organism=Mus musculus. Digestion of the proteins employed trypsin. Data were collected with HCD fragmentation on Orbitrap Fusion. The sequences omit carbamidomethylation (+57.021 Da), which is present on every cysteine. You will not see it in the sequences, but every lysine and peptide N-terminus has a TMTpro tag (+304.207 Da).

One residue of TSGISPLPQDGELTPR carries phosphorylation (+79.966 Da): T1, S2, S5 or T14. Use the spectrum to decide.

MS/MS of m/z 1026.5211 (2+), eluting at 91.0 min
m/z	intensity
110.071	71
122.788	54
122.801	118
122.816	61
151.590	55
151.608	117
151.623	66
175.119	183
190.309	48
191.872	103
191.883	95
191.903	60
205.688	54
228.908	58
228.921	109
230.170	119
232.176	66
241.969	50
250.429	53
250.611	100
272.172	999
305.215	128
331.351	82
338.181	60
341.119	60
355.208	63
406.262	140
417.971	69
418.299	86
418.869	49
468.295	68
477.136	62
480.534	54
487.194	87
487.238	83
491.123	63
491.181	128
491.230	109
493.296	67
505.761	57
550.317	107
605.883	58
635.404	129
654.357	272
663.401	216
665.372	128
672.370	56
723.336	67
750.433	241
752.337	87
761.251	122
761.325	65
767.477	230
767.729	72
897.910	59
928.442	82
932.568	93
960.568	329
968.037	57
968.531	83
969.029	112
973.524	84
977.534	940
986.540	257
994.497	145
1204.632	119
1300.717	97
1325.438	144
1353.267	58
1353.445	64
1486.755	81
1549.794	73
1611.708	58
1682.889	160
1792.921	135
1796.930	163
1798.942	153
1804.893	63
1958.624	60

The modification sits at T14, so the peptide is TSGISPLPQDGELT(+79.97)PR. With the modification on T14 there is a fit to b5 at 750.433, b7 at 960.568 and b10 at 1300.717; with it on S5 there is not. With the modification on T14 there is a fit to b4 at 663.401, b5 at 750.433 and b7 at 960.568; with it on S2 there is not. The signal assigned to b4 at 663.401, b5 at 750.433 and b7 at 960.568 is compatible with T14 and not with T1.

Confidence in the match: confident
Peak assignments: 175.119 (y1), 272.172 (y2), 305.215 (intact tag), 355.208 (y3-H3PO4), 406.262 (b1), 468.295 (y4-H3PO4), 493.296 (b2), 550.317 (b3), 635.404 (a4), 654.357 (y6-H3PO4), 663.401 (b4), 750.433 (b5), 752.337 (y6), 960.568 (b7), 977.534 (parent-H3PO4²⁺), 994.497 (y9-H3PO4), 1204.632 (y11-H3PO4), 1300.717 (b10), 1682.889 (b14-H3PO4)